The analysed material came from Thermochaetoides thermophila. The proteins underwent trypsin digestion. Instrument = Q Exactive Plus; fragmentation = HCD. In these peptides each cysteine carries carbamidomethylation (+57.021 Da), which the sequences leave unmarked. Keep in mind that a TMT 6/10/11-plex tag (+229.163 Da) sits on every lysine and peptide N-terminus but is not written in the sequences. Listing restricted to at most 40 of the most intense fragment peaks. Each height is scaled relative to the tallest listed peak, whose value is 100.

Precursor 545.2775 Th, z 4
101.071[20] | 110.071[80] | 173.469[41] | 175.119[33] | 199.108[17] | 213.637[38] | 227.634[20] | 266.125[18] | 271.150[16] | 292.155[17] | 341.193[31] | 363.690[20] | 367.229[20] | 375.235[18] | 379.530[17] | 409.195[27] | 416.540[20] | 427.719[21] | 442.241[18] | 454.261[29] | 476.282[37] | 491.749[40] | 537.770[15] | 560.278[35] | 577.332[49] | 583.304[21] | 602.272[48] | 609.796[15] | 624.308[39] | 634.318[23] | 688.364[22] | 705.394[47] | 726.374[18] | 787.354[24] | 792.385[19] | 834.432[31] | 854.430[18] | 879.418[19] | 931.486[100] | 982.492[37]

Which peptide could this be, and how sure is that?
1. SHSGQQQHQPEQTTTVR, firm, 99%

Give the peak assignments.
175.12 y1; 375.24 y3; 476.28 y4; 577.33 y5; 705.39 y6; 834.43 y7; 931.49 y8; 454.26 b2; 227.63 b2++; 271.15 b3++; 726.37 b5; 363.69 b5++; 854.43 b6; 427.72 b6++; 982.49 b7; 491.75 b7++; 560.28 b8++; 624.31 b9++; 416.54 b9+++; 688.36 y6-NH3; 792.39 b12-H2O++; 266.13 int QH; 101.07 immonium Q; 110.07 immonium H

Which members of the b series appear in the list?
b2, b3, b5, b6, b7, b8 and b9.

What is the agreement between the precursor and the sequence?
Calculation gives m/z 545.2767, hence an error of +1.5 ppm.